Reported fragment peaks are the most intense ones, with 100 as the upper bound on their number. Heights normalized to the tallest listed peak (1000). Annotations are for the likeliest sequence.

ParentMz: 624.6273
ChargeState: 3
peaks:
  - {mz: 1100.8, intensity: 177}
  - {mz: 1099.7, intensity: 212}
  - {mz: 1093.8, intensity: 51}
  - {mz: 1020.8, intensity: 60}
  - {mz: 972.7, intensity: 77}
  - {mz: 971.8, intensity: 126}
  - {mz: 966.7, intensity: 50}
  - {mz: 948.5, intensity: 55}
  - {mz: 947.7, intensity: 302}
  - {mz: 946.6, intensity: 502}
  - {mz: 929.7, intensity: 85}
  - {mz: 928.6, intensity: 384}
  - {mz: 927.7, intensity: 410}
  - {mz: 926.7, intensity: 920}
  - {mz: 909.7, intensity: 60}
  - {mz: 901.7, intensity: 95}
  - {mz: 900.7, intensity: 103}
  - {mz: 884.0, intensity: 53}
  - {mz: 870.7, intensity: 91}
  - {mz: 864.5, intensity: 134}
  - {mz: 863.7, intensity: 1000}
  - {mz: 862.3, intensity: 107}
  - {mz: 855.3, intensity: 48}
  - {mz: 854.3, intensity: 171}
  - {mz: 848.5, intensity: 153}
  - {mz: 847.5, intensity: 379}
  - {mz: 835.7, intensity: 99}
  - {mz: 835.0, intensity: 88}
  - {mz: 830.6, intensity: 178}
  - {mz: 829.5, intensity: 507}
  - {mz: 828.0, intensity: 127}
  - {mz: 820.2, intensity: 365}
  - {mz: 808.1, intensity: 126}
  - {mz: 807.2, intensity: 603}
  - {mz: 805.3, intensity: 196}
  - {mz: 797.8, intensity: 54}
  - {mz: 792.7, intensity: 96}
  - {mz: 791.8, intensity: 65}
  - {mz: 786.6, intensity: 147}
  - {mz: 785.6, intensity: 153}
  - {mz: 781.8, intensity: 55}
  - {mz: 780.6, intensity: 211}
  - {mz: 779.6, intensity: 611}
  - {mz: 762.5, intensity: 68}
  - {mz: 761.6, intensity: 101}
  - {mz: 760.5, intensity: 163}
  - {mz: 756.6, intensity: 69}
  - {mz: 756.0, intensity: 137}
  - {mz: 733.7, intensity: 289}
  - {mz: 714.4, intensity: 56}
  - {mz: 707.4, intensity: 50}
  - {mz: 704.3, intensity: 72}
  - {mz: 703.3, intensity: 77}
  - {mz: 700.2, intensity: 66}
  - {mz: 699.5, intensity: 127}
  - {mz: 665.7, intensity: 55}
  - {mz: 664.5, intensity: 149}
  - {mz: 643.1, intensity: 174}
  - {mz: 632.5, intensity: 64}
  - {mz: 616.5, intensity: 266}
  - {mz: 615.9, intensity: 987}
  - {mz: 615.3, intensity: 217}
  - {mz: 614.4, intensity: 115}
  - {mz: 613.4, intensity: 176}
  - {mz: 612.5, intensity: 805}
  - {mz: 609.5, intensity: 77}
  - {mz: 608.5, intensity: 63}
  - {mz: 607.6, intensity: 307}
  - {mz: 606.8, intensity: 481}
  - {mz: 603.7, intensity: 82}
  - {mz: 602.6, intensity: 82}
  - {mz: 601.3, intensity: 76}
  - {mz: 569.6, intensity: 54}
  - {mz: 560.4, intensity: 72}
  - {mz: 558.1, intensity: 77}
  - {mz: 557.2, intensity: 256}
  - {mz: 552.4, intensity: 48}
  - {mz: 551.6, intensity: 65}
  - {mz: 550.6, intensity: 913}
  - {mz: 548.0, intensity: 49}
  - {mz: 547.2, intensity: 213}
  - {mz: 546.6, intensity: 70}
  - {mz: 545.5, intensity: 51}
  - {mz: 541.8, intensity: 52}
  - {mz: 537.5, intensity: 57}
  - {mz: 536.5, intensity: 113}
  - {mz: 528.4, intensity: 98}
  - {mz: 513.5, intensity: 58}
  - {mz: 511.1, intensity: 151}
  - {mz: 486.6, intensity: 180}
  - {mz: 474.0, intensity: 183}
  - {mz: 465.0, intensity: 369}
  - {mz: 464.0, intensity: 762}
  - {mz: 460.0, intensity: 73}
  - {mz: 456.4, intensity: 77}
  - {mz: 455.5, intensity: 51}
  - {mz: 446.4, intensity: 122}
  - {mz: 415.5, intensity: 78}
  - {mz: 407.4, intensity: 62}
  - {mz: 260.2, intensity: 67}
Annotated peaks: y2 (260.2), y3 (407.4), y4 (536.5), y5 (664.5), y6 (779.6), y7 (926.7), y7++ (464.0), y8++ (513.5), y9++ (557.2), b5 (560.4), b7 (760.5), b8 (847.5), b9 (946.6), b9++ (474.0), b10 (1093.8), b13++ (733.7), b14++ (807.2), b15++ (863.7), y5 isotope (665.7), b7 isotope (761.6), y6 isotope (780.6), b8 isotope (848.5), y7 isotope (927.7), b9 isotope (947.7)
Best candidate: APDFEAESVFDQEFIK
Conf.: firm
Next best: none in contention
Intensity explained: 39%
Precursor neutral mass: 1870.860 Da
Order not shown by the fragments: A1-E5, A6-E7

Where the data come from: The sample was prepared from Selaginella moellendorffii. Sample conditions: run type: fraction series; material: green tissue; extract: native protein extract, size exclusion chromatography; fraction: SEC fraction 04. Digestion protease: trypsin. The instrument was Orbitrap Fusion Lumos. Fragment masses are of low resolution, good to about 0.5 m/z.